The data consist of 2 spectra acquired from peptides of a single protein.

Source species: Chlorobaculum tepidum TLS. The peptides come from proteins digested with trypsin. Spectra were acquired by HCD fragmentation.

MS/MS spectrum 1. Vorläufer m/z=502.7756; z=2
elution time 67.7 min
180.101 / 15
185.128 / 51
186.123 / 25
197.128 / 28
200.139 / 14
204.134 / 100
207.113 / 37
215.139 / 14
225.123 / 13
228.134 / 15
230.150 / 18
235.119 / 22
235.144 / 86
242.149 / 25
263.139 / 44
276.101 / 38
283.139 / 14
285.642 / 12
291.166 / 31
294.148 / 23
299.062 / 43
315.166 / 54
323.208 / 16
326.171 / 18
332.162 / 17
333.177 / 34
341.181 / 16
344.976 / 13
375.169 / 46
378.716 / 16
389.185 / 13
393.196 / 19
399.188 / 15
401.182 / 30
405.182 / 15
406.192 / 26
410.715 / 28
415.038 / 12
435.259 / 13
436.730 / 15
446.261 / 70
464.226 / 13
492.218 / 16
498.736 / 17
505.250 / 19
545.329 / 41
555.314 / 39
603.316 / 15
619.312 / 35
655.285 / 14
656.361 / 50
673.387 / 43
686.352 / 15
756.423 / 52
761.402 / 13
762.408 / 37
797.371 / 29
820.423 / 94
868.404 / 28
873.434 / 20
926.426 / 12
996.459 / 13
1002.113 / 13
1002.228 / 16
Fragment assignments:
204.134	y2
820.423	y7
446.261	y4
315.166	y3-H2O
756.423	y7-CH4SO
185.128	b2
656.361	y6-NH3
375.169	int. M[+15.9949]QV
673.387	y6
545.329	y5
333.177	y3
410.715	y7++
186.123	y2-H2O
332.162	b3
378.716	y7-CH4SO++
389.185	int. LM[+15.9949]Q
What it could be:
1) ALM[+15.9949]QVIEGK (prob. 0.99)

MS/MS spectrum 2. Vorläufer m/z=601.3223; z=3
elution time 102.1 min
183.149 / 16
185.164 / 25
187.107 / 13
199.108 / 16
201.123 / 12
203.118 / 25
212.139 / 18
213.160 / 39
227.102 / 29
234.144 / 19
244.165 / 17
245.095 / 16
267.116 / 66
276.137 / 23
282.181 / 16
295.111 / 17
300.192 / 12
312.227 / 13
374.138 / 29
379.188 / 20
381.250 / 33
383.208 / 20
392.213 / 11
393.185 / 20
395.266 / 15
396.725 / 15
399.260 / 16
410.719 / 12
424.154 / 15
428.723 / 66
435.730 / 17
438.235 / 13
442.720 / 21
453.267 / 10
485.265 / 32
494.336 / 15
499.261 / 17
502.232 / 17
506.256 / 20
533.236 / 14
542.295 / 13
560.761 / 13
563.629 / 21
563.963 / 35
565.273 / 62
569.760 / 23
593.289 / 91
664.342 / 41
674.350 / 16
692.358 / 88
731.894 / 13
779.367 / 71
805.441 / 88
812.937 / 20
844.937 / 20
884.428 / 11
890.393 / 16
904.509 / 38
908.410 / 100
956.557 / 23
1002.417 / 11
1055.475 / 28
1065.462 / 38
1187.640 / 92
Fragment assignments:
1187.640	y11
593.289	y6
692.358	y7
805.441	y8
904.509	y9
563.963	y15+++ isotope
374.138	int. PEM[+15.9949]
563.629	y15+++
383.208	int. PWV
506.256	y5
844.937	y15++
812.937	y15-CH4SO++
234.144	y2
499.261	b8++
502.232	int. PEM[+15.9949]K
282.181	int. IVS-H2O
183.149	a2
674.350	y7-H2O
399.260	int. VIVS
312.227	int. VIV
731.894	y13++
300.192	int. IVS
392.213	y4
What it could be:
1) IPEM[+15.9949]KPWVIVSNGTSK (prob. 0.99)
Looks chimeric with: M[+15.9949]FEDVFNER (2+, m/z 601.76): b2 295.111, b3 424.154, y4 565.273, y5 664.342, y6 779.367, y7 908.410, y8 1055.475

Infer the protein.
Aspartate/prephenate aminotransferase (CT0966, Q8KDS8).

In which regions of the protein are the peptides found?
ALMQVIEGK (194-202), IPEMKPWVIVSNGTSK (228-243).

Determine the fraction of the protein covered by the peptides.
25 of 400 residues; coverage 6%.